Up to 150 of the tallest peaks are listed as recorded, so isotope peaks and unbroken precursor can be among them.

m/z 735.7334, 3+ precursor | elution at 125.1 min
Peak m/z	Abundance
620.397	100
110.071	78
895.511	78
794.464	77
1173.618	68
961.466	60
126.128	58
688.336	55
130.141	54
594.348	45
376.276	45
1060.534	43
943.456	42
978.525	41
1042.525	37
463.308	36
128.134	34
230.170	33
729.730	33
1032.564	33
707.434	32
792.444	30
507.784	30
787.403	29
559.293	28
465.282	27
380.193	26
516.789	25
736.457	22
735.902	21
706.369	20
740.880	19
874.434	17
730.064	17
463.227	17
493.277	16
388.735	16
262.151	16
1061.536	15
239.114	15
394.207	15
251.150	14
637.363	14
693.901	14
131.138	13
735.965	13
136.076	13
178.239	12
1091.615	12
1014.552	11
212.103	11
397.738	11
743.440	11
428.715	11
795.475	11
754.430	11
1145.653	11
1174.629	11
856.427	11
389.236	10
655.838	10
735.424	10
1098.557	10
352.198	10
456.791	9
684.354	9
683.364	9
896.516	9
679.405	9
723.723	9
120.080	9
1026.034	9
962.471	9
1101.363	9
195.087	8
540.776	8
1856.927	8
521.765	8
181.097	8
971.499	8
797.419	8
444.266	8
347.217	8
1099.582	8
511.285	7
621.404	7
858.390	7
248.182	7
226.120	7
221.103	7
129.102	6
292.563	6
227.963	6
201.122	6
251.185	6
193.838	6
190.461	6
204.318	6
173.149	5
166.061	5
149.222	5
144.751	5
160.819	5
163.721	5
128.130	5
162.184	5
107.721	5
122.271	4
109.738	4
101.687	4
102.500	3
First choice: [+229.1629]-DVDEVSSVLHTSIMSK[+229.1629] (prob. 99%)
Modified residues: a TMT 6/10/11-plex tag on the N-terminus and a TMT 6/10/11-plex tag on K16
Elemental formula: C89[13C]8H163N21[15N]2O32S
Monoisotopic mass: 2204.1764 Da
Matched intensity: 64%
Bonds covered: 14 of 15
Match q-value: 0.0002
Protein match: T-complex protein 1 subunit theta (CCT8, A0ABI7Y1X6)
Location: 156-171
Interpreted peaks: 110.071 [imm(H)], 126.128 [tag reporter], 128.130 [tag reporter], 128.134 [tag reporter], 130.141 [tag reporter], 131.138 [tag reporter], 201.122 [internal-SI], 221.103 [internal-HT-H2O], 230.170 [whole tag], 239.114 [internal-HT], 251.150 [internal-LH], 352.198 [internal-LHT], 376.276 [y(1)], 388.735 [y(5)-H2O++], 389.236 [y(5)-H2O++ isotope], 397.738 [y(5)++], 444.266 [b(2)], 463.308 [y(2)], 507.784 [y(7)-H2O++], 516.789 [y(7)++], 559.293 [b(3)], 594.348 [y(3)], 655.838 [b(10)++], 688.336 [b(4)], 706.369 [b(11)++], 707.434 [y(4)], 729.730 [p-H2O+++], 730.064 [p-H2O+++ isotope], 740.880 [b(12)-H2O++], 787.403 [b(5)], 794.464 [y(5)], 797.419 [b(13)-H2O++], 856.427 [b(6)-H2O], 874.434 [b(6)], 895.511 [y(6)], 896.516 [y(6) isotope], 943.456 [b(7)-H2O], 961.466 [b(7)], 962.471 [b(7) isotope], 1014.552 [y(7)-H2O], 1032.564 [y(7)], 1042.525 [b(8)-H2O], 1060.534 [b(8)], 1061.536 [b(8) isotope], 1145.653 [y(8)], 1173.618 [b(9)], 1174.629 [b(9) isotope]

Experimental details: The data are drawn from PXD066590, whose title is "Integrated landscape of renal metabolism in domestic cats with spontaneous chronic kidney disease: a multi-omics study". Sample species: Felis catus. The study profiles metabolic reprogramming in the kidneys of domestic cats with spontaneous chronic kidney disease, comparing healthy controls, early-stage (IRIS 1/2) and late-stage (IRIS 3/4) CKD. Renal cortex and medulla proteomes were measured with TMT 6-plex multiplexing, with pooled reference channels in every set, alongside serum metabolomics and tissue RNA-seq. Conditions of this sample: material: kidney medulla. The proteins had been digested by trypsin. Measured on Orbitrap Fusion Lumos.